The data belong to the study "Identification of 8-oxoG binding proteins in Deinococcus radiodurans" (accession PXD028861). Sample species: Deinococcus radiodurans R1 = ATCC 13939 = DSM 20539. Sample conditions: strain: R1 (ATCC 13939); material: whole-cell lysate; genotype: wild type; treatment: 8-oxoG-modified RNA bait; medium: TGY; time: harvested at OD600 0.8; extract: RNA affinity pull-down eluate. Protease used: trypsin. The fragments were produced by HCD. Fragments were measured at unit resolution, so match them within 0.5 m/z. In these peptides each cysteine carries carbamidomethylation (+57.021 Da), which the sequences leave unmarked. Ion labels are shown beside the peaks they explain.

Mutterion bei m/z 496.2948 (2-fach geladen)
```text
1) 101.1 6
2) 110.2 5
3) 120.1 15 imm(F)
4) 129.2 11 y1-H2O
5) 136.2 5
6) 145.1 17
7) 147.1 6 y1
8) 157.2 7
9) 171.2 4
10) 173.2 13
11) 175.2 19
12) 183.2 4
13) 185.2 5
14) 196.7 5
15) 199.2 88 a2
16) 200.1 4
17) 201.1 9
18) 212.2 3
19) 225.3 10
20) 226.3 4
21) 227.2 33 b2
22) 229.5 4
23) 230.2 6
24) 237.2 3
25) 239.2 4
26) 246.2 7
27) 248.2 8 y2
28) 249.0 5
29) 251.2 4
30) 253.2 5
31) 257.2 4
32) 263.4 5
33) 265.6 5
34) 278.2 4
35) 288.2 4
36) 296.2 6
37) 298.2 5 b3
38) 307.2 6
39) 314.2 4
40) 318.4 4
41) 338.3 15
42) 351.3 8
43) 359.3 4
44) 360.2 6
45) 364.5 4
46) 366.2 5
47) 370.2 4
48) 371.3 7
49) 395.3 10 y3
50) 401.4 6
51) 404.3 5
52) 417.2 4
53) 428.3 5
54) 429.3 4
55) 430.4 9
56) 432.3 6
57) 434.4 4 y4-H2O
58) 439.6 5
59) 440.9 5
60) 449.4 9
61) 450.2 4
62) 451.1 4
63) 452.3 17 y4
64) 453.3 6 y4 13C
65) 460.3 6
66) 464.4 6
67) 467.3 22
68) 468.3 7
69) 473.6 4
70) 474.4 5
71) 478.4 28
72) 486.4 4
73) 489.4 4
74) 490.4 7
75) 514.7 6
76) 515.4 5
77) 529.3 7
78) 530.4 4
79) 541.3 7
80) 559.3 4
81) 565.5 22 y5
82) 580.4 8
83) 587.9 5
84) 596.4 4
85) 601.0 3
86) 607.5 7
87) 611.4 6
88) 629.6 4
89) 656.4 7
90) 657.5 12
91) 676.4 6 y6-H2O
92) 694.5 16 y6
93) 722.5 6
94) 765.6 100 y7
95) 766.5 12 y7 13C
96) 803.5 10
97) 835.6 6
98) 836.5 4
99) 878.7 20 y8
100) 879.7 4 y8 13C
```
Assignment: LLAELGFTK
Conf.: very high
Modifications: none
Chemical formula: C47H78N10O13
Calculated mass: 990.5750 Da
Precursor error: +0.1 ppm
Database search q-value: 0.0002
Protein match: Probable ABC transporter-binding protein DR_1571 (DR_1571, Q9RU24)
Residues: 386-394
Organism: Deinococcus radiodurans